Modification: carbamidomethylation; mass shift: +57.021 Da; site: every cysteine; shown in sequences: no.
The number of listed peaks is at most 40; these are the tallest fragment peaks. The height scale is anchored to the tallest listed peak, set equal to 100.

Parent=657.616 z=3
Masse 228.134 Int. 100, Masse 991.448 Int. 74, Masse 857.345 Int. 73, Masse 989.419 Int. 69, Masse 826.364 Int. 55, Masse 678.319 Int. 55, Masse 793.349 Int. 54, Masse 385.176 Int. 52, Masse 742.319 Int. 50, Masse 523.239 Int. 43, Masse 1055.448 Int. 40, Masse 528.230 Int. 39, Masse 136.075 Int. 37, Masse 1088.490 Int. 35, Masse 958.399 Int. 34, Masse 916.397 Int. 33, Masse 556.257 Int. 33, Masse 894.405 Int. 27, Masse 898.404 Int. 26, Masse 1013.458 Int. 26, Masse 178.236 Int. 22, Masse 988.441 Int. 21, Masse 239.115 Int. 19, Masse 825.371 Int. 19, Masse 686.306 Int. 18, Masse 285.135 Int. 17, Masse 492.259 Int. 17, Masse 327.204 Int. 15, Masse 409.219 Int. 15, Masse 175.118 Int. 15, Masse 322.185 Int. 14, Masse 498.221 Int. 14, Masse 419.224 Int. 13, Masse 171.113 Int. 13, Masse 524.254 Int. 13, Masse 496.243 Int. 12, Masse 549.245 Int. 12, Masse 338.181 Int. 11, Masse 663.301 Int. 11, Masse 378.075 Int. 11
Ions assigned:
- 175.118: y1 +R
- 322.185: y2 +F
- 409.219: y3 +S
- 556.257: y4 +M(+15.99)
- 742.319: y6 +GE
- 857.345: y7 +D
- 958.399: y8 +T
- 1055.448: y9 +P
- 528.230: y9^2
- 239.115: b2 +TH
- 523.239: b4 +FH
- 686.306: b5 +Y
- 916.397: b7 +TE
- 1013.458: b8 +P
- 492.259: y4-CH4SO
- 678.319: y6-CH4SO
- 793.349: y7-CH4SO
- 991.448: y9-CH4SO
- 385.176: b6-H2O^2
- 498.221: b8-H2O^2
- 285.135: int HF
- 549.245: int FHYT
- 136.075: imm. Y
Suggested sequence: THFHYTEPTDGEM(+15.99)SFR
Confidence: very strong, 99%
Modified residues: oxidation on M13 | Chemical formula: C86H119N23O29S | Monoisotopic mass: 1969.8265 Da | Precursor neutral mass: 1969.826 Da | Residues whose order the peaks leave open: T1-H2, F3-H4, T6-E7, G11-E12

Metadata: Organisms in this study: Spodoptera frugiperda and Trichoplusia ni. Recorded for this sample: strain: High Five; material: cells; extract: tryptic peptides, high pH reversed-phase prefractionated; method: MaxQuant Andromeda peak list, HCD FTMS. Digestion protease: trypsin. Charge deconvolution was applied to those fragments whose charge was readable.